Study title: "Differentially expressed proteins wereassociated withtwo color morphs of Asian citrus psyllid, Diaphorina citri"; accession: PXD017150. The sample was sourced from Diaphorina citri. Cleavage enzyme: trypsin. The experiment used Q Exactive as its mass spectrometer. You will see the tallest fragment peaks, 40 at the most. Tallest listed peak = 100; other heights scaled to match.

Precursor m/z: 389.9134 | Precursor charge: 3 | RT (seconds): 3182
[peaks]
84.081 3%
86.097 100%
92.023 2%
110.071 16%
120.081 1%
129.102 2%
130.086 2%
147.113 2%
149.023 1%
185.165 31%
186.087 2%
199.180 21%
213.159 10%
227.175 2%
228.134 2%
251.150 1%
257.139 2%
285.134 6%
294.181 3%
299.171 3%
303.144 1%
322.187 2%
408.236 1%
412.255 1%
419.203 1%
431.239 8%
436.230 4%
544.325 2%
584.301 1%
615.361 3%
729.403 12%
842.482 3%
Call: LVLINAIHFK [almost certain, 99%]
Mods: none
Formula: C57H94N14O12
Calculated monoisotopic mass: 1166.7176 Da
Precursor error: +0.7 ppm
Explained intensity: 97%
Bond coverage: 8 of 9
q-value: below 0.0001
Observed mass: 1166.718 Da
Order taken from the database: L1-V2
Assignments: y1 147.113, y2 294.181, y3 431.239, y4 544.325, y5 615.361, y6 729.403, y7 842.482, b2 213.159, y1-H2O 129.102, y1-NH3 130.086, a2 185.165, int. NA 186.087, int. LI-CO 199.180, int. LI 227.175, int. IN 228.134, int. IH 251.150, int. HF-CO 257.139, int. HF 285.134, int. INA 299.171, int. AIH 322.187, int. LINA 412.255, int. NAIH 436.230, K-NH3 immonium 84.081, L/I immonium 86.097, H immonium 110.071, F immonium 120.081